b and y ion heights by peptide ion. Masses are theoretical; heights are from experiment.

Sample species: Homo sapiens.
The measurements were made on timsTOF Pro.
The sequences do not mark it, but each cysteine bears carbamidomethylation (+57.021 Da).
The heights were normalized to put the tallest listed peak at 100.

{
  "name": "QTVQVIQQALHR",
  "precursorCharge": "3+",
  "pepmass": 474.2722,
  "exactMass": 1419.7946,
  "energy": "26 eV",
  "m_z": [312.178, 312.682, 329.182, 376.712, 425.262, 433.254, 457.241, 482.788, 496.299, 546.817, 556.309, 596.352, 624.358, 669.393, 752.416, 865.500, 964.569],
  "h": [43, 42, 48, 58, 52, 65, 25, 49, 79, 100, 43, 56, 89, 37, 55, 32, 53],
  "ann": ["y2", "y5^2", "b3", "y6^2", "y3", "y7^2", "b4", "y8^2", "y4", "y9^2", "b5", "y10^2", "y5", "b6", "y6", "y7", "y8"]
}

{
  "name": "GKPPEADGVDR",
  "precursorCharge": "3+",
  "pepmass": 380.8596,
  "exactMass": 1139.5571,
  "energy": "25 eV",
  "m_z": [290.146, 380.229, 389.214, 429.701, 446.236, 478.228, 509.272, 561.263, 580.309, 632.300, 752.357, 761.342, 858.395],
  "h": [32, 37, 39, 33, 100, 62, 36, 21, 40, 36, 22, 27, 31],
  "ann": ["y2", "b4", "y3", "y8^2", "y4", "y9^2", "b5", "y5", "b6", "y6", "b8", "y7", "y8"]
}

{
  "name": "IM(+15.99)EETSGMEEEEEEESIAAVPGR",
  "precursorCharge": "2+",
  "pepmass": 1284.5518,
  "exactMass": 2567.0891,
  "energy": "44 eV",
  "m_z": [329.193, 428.262, 499.299, 570.336, 683.420, 895.354, 1153.439, 1282.481, 1540.567],
  "h": [97, 90, 82, 79, 100, 23, 46, 27, 49],
  "ann": ["y3", "y4", "y5", "y6", "y7", "b8", "b10", "b11", "b13"]
}

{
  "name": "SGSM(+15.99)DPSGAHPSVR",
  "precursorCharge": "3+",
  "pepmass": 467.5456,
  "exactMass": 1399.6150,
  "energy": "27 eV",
  "m_z": [298.169, 361.219, 405.714, 454.241, 458.272, 494.155, 511.754, 585.272, 595.331, 657.299, 666.368, 723.390, 735.261, 806.299, 810.422, 907.474, 1022.501],
  "h": [43, 50, 36, 54, 100, 27, 30, 54, 47, 33, 31, 24, 23, 15, 16, 9, 29],
  "ann": ["y5^2", "y3", "y8^2", "y9^2", "y4", "b5", "y10^2", "y11^2", "y5", "y13^2", "y6", "y7", "b8", "b9", "y8", "y9", "y10"]
}

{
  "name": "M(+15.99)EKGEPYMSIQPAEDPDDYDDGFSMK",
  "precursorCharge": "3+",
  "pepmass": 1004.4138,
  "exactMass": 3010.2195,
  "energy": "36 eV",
  "m_z": [512.254, 535.220, 591.244, 655.791, 684.302, 739.836, 804.358, 851.333, 851.360, 861.871, 982.401, 1015.420, 1182.517, 1289.499, 1310.576, 1404.526],
  "h": [48, 63, 30, 91, 46, 100, 59, 75, 27, 50, 46, 46, 31, 24, 38, 25],
  "ann": ["y4", "b9^2", "b5", "b11^2", "y6", "b13^2", "b14^2", "y15^2", "b7", "b15^2", "b8", "y18^2", "b10", "y11", "b11", "y12"]
}

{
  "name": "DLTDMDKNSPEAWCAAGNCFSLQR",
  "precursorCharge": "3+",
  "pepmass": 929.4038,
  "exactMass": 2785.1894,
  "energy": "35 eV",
  "m_z": [303.178, 330.166, 416.262, 445.193, 491.232, 503.294, 526.751, 562.269, 576.233, 623.766, 642.285, 650.362, 659.285, 735.324, 752.325, 770.843, 810.393, 819.355, 867.859, 883.891, 903.377, 924.436, 931.888, 933.398, 981.457, 984.428, 988.909, 1020.430, 1052.494, 1117.483, 1123.531, 1171.509, 1185.975, 1246.526, 1283.562, 1317.563],
  "h": [48, 51, 23, 41, 30, 100, 68, 42, 51, 33, 31, 64, 34, 46, 12, 52, 14, 19, 31, 29, 30, 40, 39, 28, 64, 5, 33, 21, 7, 43, 38, 41, 26, 4, 12, 22],
  "ann": ["y2", "b3", "y3", "b4", "y8^2", "y4", "y9^2", "y10^2", "b5", "b11^2", "y11^2", "y5", "b12^2", "y12^2", "b13^2", "y13^2", "y6", "b7", "b15^2", "y15^2", "b16^2", "y7", "b17^2", "b8", "y8", "y17^2", "b18^2", "b9", "y9", "b10", "y10", "y20^2", "b21^2", "b11", "y11", "b12"]
}

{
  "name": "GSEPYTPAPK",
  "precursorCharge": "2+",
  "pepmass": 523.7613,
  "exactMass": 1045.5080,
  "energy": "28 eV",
  "m_z": [244.166, 315.203, 412.255, 513.303, 676.366, 773.419, 902.462],
  "h": [52, 40, 89, 38, 34, 100, 60],
  "ann": ["y2", "y3", "y4", "y5", "y6", "y7", "y8"]
}

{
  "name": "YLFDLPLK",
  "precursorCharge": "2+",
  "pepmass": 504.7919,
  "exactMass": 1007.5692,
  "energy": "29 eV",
  "m_z": [260.197, 277.155, 357.250, 470.334, 585.361, 732.429, 749.387, 845.513],
  "h": [37, 38, 53, 45, 54, 100, 34, 18],
  "ann": ["y2", "b2", "y3", "y4", "y5", "y6", "b6", "y7"]
}

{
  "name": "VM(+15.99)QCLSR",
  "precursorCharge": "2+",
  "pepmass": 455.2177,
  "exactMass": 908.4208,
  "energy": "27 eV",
  "m_z": [375.235, 535.266, 648.284, 663.324, 810.360],
  "h": [50, 100, 75, 71, 39],
  "ann": ["y3", "y4", "b5", "y5", "y6"]
}

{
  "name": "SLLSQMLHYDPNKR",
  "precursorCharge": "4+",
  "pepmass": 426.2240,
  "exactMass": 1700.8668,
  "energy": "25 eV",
  "m_z": [257.658, 303.214, 396.704, 417.257, 465.233, 514.310, 521.775, 587.295, 594.790, 629.337, 651.325, 694.841, 792.400, 929.459, 1042.543],
  "h": [58, 45, 100, 41, 47, 38, 66, 86, 24, 30, 26, 65, 34, 29, 60],
  "ann": ["y4^2", "y2", "y6^2", "y3", "y7^2", "y4", "y8^2", "y9^2", "b10^2", "y5", "y10^2", "y11^2", "y6", "y7", "y8"]
}

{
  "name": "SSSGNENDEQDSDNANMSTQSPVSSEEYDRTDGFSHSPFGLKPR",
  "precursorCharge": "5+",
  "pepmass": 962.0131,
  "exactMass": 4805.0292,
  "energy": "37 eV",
  "m_z": [562.210, 570.372, 676.253, 791.280, 814.493, 851.445, 901.525, 920.323, 990.490, 1038.584, 1048.381, 1163.048, 1163.408, 1250.440, 1304.625, 1348.141, 1550.547],
  "h": [68, 52, 100, 33, 82, 70, 60, 38, 57, 39, 45, 83, 42, 31, 57, 55, 15],
  "ann": ["b6", "y5", "b7", "b8", "y7", "y15^2", "y8", "b9", "y17^2", "y9", "b10", "y20^2", "b11", "b12", "y23^2", "y24^2", "b15"]
}

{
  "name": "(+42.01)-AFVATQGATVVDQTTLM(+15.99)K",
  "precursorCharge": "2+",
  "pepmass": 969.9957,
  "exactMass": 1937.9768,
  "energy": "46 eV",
  "m_z": [261.123, 360.192, 431.229, 532.277, 609.328, 717.357, 737.386, 852.413, 889.441, 951.482, 1050.550, 1151.598, 1222.635, 1279.656, 1508.762],
  "h": [63, 79, 95, 100, 25, 72, 52, 49, 23, 65, 72, 39, 29, 56, 39],
  "ann": ["b2", "b3", "b4", "b5", "y5", "b7", "y6", "y7", "b9", "y8", "y9", "y10", "y11", "y12", "y14"]
}

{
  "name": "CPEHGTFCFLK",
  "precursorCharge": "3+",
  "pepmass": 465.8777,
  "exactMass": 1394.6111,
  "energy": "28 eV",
  "m_z": [260.197, 387.133, 407.265, 415.169, 505.250, 567.296, 569.771, 581.214, 618.298, 682.261, 714.364, 815.412, 829.330, 872.433, 1009.492, 1138.535],
  "h": [23, 70, 63, 100, 90, 85, 82, 44, 71, 66, 49, 32, 20, 32, 8, 89],
  "ann": ["y2", "b3", "y3", "b7^2", "y8^2", "y4", "y9^2", "b5", "y10^2", "b6", "y5", "y6", "b7", "y7", "y8", "y9"]
}